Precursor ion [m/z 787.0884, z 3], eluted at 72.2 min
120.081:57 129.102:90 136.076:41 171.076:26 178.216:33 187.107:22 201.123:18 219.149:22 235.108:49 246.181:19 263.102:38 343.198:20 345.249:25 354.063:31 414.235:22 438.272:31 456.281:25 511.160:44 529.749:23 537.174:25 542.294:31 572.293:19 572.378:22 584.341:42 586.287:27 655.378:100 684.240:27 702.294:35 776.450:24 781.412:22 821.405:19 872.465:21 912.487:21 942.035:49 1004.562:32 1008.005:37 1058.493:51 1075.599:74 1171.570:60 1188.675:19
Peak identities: y2 = 246.18 | y3 = 345.25 | y7 = 776.45 | y9 = 1004.56 | y10 = 1075.60 | y11 = 1188.68 | y17(2+) = 942.04 | b2 = 263.10 | b9 = 1058.49 | b9(2+) = 529.75 | b10 = 1171.57 | b10(2+) = 586.29 | b18(2+) = 1008.01 | a2 = 235.11 | parent-NH3(3+) = 781.41 | internal-VS = 187.11 | internal-KDV = 343.20 | imm F = 120.08
Sequences that fit: {"DFVDPNKQNLIAEVSTKDVKV": "99%"}
Modifications: none | Molecular formula: C104H171N27O35 | Calculated monoisotopic mass: 2358.2431 Da | Precursor mass error: +0.1 ppm | Backbone bonds with an ion: 9 of 20 | Protein match: Carbamoyl-phosphate synthase [ammonia], mitochondrial (CPS1, P31327) | Position in protein: 191-211 | Taxon: Homo sapiens | Order not shown by the fragments: D1-F2, V3-D4, P5-N9, E13-V14, S15-D18, K20-V21

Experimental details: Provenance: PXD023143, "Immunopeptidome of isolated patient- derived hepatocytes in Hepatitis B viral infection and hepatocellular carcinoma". Biological source: Homo sapiens. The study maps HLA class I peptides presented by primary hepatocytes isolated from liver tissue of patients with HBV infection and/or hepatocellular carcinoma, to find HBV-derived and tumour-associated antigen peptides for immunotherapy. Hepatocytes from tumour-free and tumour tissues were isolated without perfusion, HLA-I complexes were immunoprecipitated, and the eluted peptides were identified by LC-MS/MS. Sample conditions: extract: HLA-I bound peptides (immunoprecipitation). Data were acquired on peptides that had not been treated with a protease. Setup: Orbitrap Fusion Lumos, HCD.